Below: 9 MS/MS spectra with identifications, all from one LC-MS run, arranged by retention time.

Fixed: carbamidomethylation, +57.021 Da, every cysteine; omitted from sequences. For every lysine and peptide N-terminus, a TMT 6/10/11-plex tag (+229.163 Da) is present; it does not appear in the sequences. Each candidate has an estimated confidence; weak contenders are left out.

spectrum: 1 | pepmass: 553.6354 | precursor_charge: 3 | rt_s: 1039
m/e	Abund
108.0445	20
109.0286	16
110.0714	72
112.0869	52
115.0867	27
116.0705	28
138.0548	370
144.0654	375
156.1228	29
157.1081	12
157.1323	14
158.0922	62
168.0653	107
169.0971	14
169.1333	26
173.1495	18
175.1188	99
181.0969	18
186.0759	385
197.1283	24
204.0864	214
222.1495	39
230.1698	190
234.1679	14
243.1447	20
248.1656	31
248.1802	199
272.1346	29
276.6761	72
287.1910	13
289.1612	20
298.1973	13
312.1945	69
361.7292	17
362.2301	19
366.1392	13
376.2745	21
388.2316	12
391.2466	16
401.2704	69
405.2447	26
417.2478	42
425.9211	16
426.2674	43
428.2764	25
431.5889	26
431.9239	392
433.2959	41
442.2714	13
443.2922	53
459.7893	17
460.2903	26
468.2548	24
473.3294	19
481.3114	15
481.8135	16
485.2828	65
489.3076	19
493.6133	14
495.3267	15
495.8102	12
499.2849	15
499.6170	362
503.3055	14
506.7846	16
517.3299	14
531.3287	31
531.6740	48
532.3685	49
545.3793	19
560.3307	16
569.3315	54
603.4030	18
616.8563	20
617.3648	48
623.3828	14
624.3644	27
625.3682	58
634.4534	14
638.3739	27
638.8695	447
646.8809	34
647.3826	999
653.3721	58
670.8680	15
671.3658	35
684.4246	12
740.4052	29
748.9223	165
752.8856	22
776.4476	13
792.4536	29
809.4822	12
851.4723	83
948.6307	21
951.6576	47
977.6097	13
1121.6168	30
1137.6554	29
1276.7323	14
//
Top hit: GRPT[Glycan:O-HexNAc1Hex1]PAPVGGR
Estimated confidence: probable
Marked peaks: 175.1188 y1, 289.1612 y3, 388.2316 y4, 485.2828 y5, 243.1447 y5^2, 653.3721 y7, 851.4723 y9, 287.1910 b1, 443.2922 b2, 222.1495 b2^2, 809.4822 b6, 405.2447 b6^2, 503.3055 b8^2, 560.3307 b10^2, 157.1081 y1-H2O, 158.0922 y1-NH3, 272.1346 y3-NH3, 468.2548 y5-NH3, 426.2674 b2-NH3, 623.3828 b4-H2O, 624.3644 b4-NH3, 312.1945 b4-H2O^2, 792.4536 b6-NH3, 138.0548 HexNAc fragment oxonium, 144.0654 HexNAc fragment oxonium, 168.0653 HexNAc-2H2O oxonium, 186.0759 HexNAc-H2O oxonium, 204.0864 HexNAc oxonium, 366.1392 HexHexNAc oxonium, 431.9239 Y0^3, 499.6170 Y1^3, 647.3826 Y0^2, 748.9223 Y1^2, 169.0971 int(PA), 169.1333 int(PV-CO), 197.1283 int(PV), 112.0869 Imm-R-NH3, 230.1698 tag ion

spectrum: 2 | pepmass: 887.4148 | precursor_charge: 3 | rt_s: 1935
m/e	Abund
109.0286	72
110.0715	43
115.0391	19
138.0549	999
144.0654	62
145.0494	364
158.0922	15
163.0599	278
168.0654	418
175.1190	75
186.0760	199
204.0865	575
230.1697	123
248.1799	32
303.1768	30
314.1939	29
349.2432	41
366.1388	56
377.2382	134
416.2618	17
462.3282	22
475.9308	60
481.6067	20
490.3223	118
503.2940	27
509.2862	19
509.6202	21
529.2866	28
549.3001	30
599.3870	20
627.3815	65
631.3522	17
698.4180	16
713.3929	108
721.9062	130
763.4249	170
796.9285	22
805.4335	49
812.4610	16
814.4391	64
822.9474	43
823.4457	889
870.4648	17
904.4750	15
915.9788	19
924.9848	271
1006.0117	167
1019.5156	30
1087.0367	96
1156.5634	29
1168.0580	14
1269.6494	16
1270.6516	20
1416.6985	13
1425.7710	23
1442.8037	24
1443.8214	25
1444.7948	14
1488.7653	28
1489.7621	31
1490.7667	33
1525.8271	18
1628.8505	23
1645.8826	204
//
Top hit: FLHAN[Glycan:HexNAc2Hex5]QSLGAR isolated at M+1
Estimated confidence: probable
Marked peaks: 175.1190 y1, 303.1768 y3, 416.2618 y4, 503.2940 y5, 631.3522 y6, 377.2382 b1, 490.3223 b2, 627.3815 b3, 314.1939 b3^2, 698.4180 b4, 812.4610 b5, 158.0922 y1-NH3, 349.2432 a1, 462.3282 a2, 599.3870 a3, 138.0549 HexNAc fragment oxonium, 144.0654 HexNAc fragment oxonium, 168.0654 HexNAc-2H2O oxonium, 186.0760 HexNAc-H2O oxonium, 204.0865 HexNAc oxonium, 366.1388 HexHexNAc oxonium, 481.6067 Y0^3, 549.3001 Y1^3, 721.9062 Y0^2, 823.4457 Y1^2, 924.9848 Y2^2, 1006.0117 Y3^2, 1087.0367 Y4^2, 1168.0580 Y5^2, 1442.8037 Y0, 1645.8826 Y1, 110.0715 Imm-H, 230.1697 tag ion

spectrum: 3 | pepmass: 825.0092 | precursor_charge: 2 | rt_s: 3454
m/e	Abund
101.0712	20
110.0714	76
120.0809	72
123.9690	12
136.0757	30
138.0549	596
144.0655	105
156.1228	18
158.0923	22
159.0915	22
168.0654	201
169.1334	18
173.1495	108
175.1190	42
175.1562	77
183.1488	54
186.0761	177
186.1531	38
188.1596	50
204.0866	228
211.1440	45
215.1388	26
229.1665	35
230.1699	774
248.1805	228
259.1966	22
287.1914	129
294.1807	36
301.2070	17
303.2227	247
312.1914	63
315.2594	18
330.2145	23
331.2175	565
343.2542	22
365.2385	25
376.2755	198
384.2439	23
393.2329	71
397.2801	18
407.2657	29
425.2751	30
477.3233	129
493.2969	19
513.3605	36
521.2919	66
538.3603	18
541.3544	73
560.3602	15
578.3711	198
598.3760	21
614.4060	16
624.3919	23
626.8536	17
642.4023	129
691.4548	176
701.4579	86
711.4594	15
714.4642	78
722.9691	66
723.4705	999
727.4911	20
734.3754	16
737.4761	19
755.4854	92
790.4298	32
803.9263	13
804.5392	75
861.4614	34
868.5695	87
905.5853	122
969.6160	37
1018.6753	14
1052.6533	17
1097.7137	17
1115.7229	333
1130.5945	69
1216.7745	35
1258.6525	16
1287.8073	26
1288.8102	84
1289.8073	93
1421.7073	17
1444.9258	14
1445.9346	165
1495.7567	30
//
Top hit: TPITILTTK and O-linked sugar of composition HexNAc1 (+203.079 Da), position not fixed by the fragments
Estimated confidence: probable
Marked peaks: 376.2755 y1, 477.3233 y2, 578.3711 y3, 691.4548 y4, 804.5392 y5, 905.5853 y6, 1018.6753 y7, 1115.7229 y8, 331.2175 b1, 541.3544 b3, 642.4023 b4, 755.4854 b5, 868.5695 b6, 969.6160 b7, 560.3602 y3-H2O, 1097.7137 y8-H2O, 624.3919 b4-H2O, 737.4761 b5-H2O, 1052.6533 b8-H2O, 303.2227 a1, 513.3605 a3, 614.4060 a4, 727.4911 a5, 138.0549 HexNAc fragment oxonium, 144.0655 HexNAc fragment oxonium, 168.0654 HexNAc-2H2O oxonium, 186.0761 HexNAc-H2O oxonium, 204.0866 HexNAc oxonium, 723.4705 Y0^2, 1445.9346 Y0, 183.1488 int(PI-CO), 211.1440 int(PI), 215.1388 int(IT), 294.1807 int(PIT-H2O), 312.1914 int(PIT), 425.2751 int(PITI), 538.3603 int(PITIL), 230.1699 tag ion

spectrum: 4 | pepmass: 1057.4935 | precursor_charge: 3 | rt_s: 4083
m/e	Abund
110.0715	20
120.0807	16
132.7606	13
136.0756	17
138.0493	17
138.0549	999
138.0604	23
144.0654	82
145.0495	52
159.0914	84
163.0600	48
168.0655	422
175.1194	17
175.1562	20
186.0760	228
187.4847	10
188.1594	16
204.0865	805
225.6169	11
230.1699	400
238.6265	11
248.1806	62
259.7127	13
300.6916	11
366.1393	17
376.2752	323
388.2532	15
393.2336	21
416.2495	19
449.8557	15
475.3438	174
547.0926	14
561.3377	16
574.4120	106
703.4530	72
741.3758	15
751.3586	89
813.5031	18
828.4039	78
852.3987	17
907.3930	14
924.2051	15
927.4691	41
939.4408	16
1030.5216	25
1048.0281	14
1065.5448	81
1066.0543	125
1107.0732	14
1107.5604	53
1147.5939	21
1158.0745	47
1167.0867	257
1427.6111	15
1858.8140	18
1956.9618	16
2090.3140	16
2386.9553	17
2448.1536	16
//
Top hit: WGYDTSNSTWEVVK, glycosylated (about 1038 Da of glycan, composition uncertain), taking the precursor as the M+2 isotope peak
Estimated confidence: probable
Marked peaks: 376.2752 y1, 475.3438 y2, 574.4120 y3, 703.4530 y4, 416.2495 b1, 751.3586 b4, 939.4408 b6, 388.2532 a1, 138.0549 HexNAc fragment oxonium, 144.0654 HexNAc fragment oxonium, 168.0655 HexNAc-2H2O oxonium, 186.0760 HexNAc-H2O oxonium, 204.0865 HexNAc oxonium, 366.1393 HexHexNAc oxonium, 1065.5448 Y0^2, 1167.0867 Y1^2, 136.0756 Imm-Y, 159.0914 Imm-W, 230.1699 tag ion, 1066.0543 Y0^2 iso1

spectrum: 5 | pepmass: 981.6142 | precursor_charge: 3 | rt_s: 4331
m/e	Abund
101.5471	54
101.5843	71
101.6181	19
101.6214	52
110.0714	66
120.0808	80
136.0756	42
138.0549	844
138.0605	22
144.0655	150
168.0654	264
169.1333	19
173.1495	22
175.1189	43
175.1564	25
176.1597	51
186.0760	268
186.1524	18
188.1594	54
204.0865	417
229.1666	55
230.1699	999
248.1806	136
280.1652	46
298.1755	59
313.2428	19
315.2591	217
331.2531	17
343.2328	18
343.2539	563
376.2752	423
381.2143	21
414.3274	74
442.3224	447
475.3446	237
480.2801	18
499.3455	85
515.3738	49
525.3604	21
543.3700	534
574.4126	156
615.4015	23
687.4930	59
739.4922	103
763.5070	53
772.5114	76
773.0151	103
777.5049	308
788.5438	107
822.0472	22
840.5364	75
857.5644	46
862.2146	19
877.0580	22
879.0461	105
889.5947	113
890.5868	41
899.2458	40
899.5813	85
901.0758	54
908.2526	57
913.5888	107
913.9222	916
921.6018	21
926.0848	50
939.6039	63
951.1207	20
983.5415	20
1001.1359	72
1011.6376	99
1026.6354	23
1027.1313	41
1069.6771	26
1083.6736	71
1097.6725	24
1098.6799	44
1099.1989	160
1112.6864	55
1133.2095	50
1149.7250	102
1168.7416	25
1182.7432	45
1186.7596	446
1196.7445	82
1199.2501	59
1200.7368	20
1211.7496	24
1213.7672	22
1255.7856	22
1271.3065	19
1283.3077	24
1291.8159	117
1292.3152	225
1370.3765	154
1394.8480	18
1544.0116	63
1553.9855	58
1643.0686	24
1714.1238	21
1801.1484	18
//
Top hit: LVTPVTVSAVKPTVTTLVVK, carrying O-linked sugar of composition HexNAc1 (+203.079 Da) at an undetermined site
Estimated confidence: probable
Marked peaks: 376.2752 y1, 475.3446 y2, 574.4126 y3, 687.4930 y4, 788.5438 y5, 889.5947 y6, 1186.7596 y9, 1544.0116 y10, 772.5114 y10^2, 1643.0686 y11, 822.0472 y11^2, 1714.1238 y12, 857.5644 y12^2, 1801.1484 y13, 901.0758 y13^2, 1001.1359 y15^2, 1099.1989 y17^2, 1149.7250 y18^2, 1199.2501 y19^2, 343.2539 b1, 442.3224 b2, 543.3700 b3, 739.4922 b5, 840.5364 b6, 939.6039 b7, 1026.6354 b8, 1097.6725 b9, 1196.7445 b10, 1553.9855 b11, 777.5049 b11^2, 926.0848 b14^2, 1027.1313 b16^2, 1083.6736 b17^2, 1133.2095 b18^2, 1182.7432 b19^2, 1168.7416 y9-H2O, 763.5070 y10-H2O^2, 525.3604 b3-H2O, 921.6018 b7-H2O, 315.2591 a1, 414.3274 a2, 515.3738 a3, 1069.6771 a9, 138.0549 HexNAc fragment oxonium, 144.0655 HexNAc fragment oxonium, 168.0654 HexNAc-2H2O oxonium, 186.0760 HexNAc-H2O oxonium, 204.0865 HexNAc oxonium, 913.9222 Y0^3, 1370.3765 Y0^2, 280.1652 int(VTP-H2O), 298.1755 int(VTP), 615.4015 int(SAVK), 230.1699 tag ion, 773.0151 y10^2 iso1

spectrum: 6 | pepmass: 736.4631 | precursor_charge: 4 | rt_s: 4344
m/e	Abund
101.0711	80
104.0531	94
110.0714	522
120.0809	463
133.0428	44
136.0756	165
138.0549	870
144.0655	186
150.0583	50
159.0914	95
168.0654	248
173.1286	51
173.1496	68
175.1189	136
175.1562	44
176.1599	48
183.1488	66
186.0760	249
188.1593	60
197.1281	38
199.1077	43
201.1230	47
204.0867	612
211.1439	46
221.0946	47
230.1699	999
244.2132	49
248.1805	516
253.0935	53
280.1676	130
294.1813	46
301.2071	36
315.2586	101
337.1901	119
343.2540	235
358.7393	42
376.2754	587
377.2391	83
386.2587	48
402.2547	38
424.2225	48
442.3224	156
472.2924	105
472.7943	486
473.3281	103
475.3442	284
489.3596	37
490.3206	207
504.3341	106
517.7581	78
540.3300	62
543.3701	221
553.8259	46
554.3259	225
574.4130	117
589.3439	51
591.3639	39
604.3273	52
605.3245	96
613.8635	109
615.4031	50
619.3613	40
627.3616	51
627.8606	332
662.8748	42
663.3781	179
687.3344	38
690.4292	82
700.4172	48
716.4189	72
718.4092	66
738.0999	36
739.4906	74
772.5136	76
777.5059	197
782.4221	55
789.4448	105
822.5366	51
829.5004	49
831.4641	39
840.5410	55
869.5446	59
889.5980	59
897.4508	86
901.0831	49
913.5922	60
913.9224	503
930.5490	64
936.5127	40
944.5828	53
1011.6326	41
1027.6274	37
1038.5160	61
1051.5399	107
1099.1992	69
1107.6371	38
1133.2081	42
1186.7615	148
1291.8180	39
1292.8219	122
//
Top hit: LVTPVTVSAVKPTVTTLVVK plus O-linked sugar of composition HexNAc1 (+203.079 Da), site not determined
Estimated confidence: probable
Marked peaks: 376.2754 y1, 475.3442 y2, 574.4130 y3, 889.5980 y6, 1186.7615 y9, 772.5136 y10^2, 901.0831 y13^2, 1099.1992 y17^2, 343.2540 b1, 442.3224 b2, 543.3701 b3, 739.4906 b5, 840.5410 b6, 777.5059 b11^2, 1133.2081 b18^2, 386.2587 y5-NH3^2, 822.5366 b6-H2O, 315.2586 a1, 138.0549 HexNAc fragment oxonium, 144.0655 HexNAc fragment oxonium, 168.0654 HexNAc-2H2O oxonium, 186.0760 HexNAc-H2O oxonium, 204.0867 HexNAc oxonium, 913.9224 Y0^3, 615.4031 int(SAVK), 230.1699 tag ion

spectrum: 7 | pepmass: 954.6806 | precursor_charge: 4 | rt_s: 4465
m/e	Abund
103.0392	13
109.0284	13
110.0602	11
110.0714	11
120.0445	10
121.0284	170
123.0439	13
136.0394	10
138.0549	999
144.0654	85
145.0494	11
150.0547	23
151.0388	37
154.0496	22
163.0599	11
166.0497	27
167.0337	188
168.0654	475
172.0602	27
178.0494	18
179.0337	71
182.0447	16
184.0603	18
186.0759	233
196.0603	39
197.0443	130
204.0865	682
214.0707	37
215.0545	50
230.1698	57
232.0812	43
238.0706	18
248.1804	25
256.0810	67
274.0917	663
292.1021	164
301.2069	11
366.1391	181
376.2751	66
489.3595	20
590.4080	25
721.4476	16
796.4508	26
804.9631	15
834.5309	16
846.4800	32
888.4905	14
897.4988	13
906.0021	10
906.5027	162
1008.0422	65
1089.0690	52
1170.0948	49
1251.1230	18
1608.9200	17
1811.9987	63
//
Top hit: AN[Glycan:HexNAc4Hex5NeuAc2]CTVLMTIK isolated at M+2
Estimated confidence: probable
Marked peaks: 376.2751 y1, 489.3595 y2, 590.4080 y3, 721.4476 y4, 834.5309 y5, 301.2069 b1, 138.0549 HexNAc fragment oxonium, 144.0654 HexNAc fragment oxonium, 168.0654 HexNAc-2H2O oxonium, 186.0759 HexNAc-H2O oxonium, 204.0865 HexNAc oxonium, 274.0917 NeuAc-H2O oxonium, 292.1021 NeuAc oxonium, 366.1391 HexHexNAc oxonium, 804.9631 Y0^2, 906.5027 Y1^2, 1008.0422 Y2^2, 1089.0690 Y3^2, 1170.0948 Y4^2, 1251.1230 Y5^2, 1608.9200 Y0, 1811.9987 Y1, 230.1698 tag ion

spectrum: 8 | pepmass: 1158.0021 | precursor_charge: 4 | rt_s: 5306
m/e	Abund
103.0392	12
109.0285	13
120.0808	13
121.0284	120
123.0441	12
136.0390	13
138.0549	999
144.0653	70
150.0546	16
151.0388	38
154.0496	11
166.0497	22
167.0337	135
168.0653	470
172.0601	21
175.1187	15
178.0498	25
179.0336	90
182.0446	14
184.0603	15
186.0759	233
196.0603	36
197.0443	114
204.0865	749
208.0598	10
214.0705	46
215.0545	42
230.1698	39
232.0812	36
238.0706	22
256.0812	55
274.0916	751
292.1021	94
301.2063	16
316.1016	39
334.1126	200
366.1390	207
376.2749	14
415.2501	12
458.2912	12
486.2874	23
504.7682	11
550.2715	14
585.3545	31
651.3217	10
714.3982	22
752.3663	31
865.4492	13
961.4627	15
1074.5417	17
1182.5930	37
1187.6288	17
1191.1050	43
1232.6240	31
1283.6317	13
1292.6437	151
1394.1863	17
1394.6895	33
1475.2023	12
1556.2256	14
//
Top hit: ANAVECSLIN[Glycan:HexNAc5Hex4NeuAc2]NTLTTFNNR isolated at M+2
Estimated confidence: probable
Marked peaks: 175.1187 y1, 550.2715 y4, 651.3217 y5, 752.3663 y6, 865.4492 y7, 301.2063 b1, 415.2501 b2, 486.2874 b3, 585.3545 b4, 714.3982 b5, 961.4627 b7, 1074.5417 b8, 1187.6288 b9, 458.2912 a3, 138.0549 HexNAc fragment oxonium, 144.0653 HexNAc fragment oxonium, 168.0653 HexNAc-2H2O oxonium, 186.0759 HexNAc-H2O oxonium, 204.0865 HexNAc oxonium, 274.0916 NeuAc-H2O oxonium, 292.1021 NeuAc oxonium, 366.1390 HexHexNAc oxonium, 1191.1050 Y0^2, 1292.6437 Y1^2, 1394.1863 Y2^2, 1475.2023 Y3^2, 1556.2256 Y4^2, 120.0808 Imm-F, 230.1698 tag ion, 1394.6895 Y2^2 iso1

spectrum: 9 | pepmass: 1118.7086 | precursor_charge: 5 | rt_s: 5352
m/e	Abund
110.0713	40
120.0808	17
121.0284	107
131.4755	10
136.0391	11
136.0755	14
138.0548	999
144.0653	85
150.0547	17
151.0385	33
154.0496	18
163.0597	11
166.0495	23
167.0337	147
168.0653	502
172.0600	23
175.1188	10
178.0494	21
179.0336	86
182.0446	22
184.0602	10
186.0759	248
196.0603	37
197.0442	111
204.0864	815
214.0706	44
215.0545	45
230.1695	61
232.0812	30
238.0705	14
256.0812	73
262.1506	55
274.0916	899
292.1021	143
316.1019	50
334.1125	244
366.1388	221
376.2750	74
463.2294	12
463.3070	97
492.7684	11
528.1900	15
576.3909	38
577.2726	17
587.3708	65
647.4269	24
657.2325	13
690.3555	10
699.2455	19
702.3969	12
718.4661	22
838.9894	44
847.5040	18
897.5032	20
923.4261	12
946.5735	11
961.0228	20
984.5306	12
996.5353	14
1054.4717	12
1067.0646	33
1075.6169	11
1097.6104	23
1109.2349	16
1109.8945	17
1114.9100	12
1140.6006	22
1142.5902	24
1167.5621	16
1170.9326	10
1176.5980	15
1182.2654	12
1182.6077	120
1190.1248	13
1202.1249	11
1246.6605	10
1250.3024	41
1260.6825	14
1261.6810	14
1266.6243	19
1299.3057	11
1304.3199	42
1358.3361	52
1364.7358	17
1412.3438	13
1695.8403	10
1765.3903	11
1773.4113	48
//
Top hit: GN[Glycan:HexNAc5Hex4NeuAc2]TSMMIVFPDEDKMNQVEAAISK isolated at M+1
Estimated confidence: probable
Marked peaks: 376.2750 y1, 463.3070 y2, 576.3909 y3, 647.4269 y4, 718.4661 y5, 847.5040 y6, 946.5735 y7, 838.9894 y11^2, 961.0228 y13^2, 1067.0646 y15^2, 1140.6006 y16^2, 1190.1248 y17^2, 1246.6605 y18^2, 138.0548 HexNAc fragment oxonium, 144.0653 HexNAc fragment oxonium, 168.0653 HexNAc-2H2O oxonium, 186.0759 HexNAc-H2O oxonium, 204.0864 HexNAc oxonium, 274.0916 NeuAc-H2O oxonium, 292.1021 NeuAc oxonium, 366.1388 HexHexNAc oxonium, 528.1900 Hex2HexNAc oxonium, 657.2325 HexHexNAcNeuAc oxonium, 1114.9100 Y0^3, 1182.6077 Y1^3, 1250.3024 Y2^3, 1304.3199 Y3^3, 1358.3361 Y4^3, 1412.3438 Y5^3, 1773.4113 Y1^2, 120.0808 Imm-F, 230.1695 tag ion

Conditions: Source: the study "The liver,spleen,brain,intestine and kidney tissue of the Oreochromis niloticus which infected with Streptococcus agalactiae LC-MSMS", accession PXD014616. Sample source (organism): Oreochromis niloticus niloticus. Digestion enzyme: trypsin. MS2 spectra: HCD, acquired on Q Exactive.